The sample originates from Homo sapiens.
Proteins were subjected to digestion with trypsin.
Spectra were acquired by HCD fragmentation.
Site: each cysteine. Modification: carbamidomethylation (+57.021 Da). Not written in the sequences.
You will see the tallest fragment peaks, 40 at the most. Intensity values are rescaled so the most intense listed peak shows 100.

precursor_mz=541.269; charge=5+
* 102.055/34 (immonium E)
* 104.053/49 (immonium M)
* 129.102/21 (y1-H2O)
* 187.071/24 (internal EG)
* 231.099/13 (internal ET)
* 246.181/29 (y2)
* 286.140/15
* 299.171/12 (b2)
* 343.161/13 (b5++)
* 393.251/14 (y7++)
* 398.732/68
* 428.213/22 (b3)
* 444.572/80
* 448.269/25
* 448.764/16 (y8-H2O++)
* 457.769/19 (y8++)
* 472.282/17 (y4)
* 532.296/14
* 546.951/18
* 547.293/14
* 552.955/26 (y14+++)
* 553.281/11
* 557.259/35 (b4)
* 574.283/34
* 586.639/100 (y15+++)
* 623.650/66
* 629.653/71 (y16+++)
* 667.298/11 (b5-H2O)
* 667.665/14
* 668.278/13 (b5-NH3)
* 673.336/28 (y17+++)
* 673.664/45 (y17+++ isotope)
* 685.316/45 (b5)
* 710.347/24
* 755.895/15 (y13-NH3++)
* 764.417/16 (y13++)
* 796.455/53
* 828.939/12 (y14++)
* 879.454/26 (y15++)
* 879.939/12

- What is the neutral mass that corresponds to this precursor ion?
  With 1.00728 as the proton mass, (m/z − 1.00728) × 5 = 2701.309 Da.

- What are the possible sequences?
  1. (+42.01)-KQEEQMETEQQNKDEGKKPEVK (99%)

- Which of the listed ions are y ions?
  y2, y4, y7, y8, y13, y14, y15, y16 and y17.

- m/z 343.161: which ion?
  What appears at m/z 343.161 is b5++, namely the first 5 residues (KQEEQ), charge 2+.

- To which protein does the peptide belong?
  PC4 and SFRS1-interacting protein (PSIP1, O75475), residues 317 to 338.

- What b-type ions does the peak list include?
  b2, b3, b4 and b5.